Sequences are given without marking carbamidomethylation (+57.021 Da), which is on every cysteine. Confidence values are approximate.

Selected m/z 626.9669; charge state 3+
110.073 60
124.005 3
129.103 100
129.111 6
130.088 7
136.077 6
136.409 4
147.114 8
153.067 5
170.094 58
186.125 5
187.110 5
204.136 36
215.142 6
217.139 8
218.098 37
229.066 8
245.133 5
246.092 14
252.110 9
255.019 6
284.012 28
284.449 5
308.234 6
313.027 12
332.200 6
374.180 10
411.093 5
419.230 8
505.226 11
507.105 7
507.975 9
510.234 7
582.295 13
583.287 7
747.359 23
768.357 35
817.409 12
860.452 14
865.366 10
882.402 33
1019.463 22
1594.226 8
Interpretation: NMKMIELHNGEYSQGK
Posterior probability: 99%
Modifications: none; Molecular formula: C79H127N23O26S2; Precursor error: +1.3 ppm; Intensity explained: 74%; Bonds covered: 10 of 15; From protein: Cathepsin L2 (CTSV, O60911); Protein's organism: Homo sapiens; Observed mass: 1877.879 Da
Fragment annotation:
110.073 60 imm(H)
124.005 3 unknown
129.103 100 y1-H2O
129.111 6 unknown
130.088 7 y1-NH3
136.077 6 imm(Y)
136.409 4 unknown
147.114 8 y1
153.067 5 unknown
170.094 58 unknown
186.125 5 y2-H2O
187.110 5 y2-NH3
204.136 36 y2
215.142 6 unknown
217.139 8 MI-CO internal
218.098 37 a2
229.066 8 b2-NH3
245.133 5 MI internal
246.092 14 b2
252.110 9 HN internal
255.019 6 unknown
284.012 28 unknown
284.449 5 unknown
308.234 6 unknown
313.027 12 unknown
332.200 6 unknown
374.180 10 b6++
411.093 5 unknown
419.230 8 y4
505.226 11 b4
507.105 7 unknown
507.975 9 unknown
510.234 7 y9++
582.295 13 y5
583.287 7 unknown
747.359 23 b6
768.357 35 y7
817.409 12 y14++
860.452 14 b7
865.366 10 y8-NH3
882.402 33 y8
1019.463 22 y9
1594.226 8 unknown

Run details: The sample derives from Homo sapiens. Peptides were generated by digestion with trypsin. The technique used to fragment the peptides was HCD.